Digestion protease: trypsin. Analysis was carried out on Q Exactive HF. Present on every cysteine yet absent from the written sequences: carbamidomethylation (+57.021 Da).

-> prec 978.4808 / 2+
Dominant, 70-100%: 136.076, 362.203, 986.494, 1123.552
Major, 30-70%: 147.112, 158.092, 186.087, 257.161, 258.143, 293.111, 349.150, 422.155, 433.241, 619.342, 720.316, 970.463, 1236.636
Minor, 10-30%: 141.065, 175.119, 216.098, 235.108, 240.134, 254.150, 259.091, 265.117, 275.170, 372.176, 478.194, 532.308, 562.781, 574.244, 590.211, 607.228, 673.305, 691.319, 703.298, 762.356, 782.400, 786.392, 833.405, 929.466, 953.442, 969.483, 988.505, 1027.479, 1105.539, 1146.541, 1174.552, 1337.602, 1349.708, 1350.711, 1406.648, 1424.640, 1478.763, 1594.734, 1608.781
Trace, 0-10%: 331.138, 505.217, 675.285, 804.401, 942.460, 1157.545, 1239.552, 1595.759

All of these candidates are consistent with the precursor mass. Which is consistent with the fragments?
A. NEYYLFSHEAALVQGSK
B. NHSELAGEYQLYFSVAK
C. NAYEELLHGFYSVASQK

NAYEELLHGFYSVASQK, labeled C. Matched fragment ions of the b and y series: 2 for A, 1 for B and 27 for C.

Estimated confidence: 99%
Assignments: y1 (147.112), y2 (275.170), y3 (362.203), y4 (433.241), y5 (532.308), y6 (619.342), y7 (782.400), y8 (929.466), y9 (986.494), y10 (1123.552), y11 (1236.636), y12 (1349.708), y13 (1478.763), y14^2 (804.401), b2 (186.087), b3 (349.150), b4 (478.194), b5 (607.228), b6 (720.316), b7 (833.405), b8 (970.463), b9 (1027.479), b10 (1174.552), b11 (1337.602), b12 (1424.640), b13^2 (762.356), b14 (1594.734), y2-H2O (257.161), y2-NH3 (258.143), y10-H2O (1105.539), b3-H2O (331.138), b5-NH3 (590.211), b6-NH3 (703.298), b8-NH3 (953.442), b12-H2O (1406.648), a2 (158.092), a8 (942.460), precursor-H2O^2 (969.483), internal-SQ (216.098), internal-AY (235.108), internal-EE (259.091), internal-YE-CO (265.117), internal-YE (293.111), internal-EEL (372.176), internal-YEE (422.155), internal-HGFY (505.217), imm Y (136.076), y12 isotope (1350.711)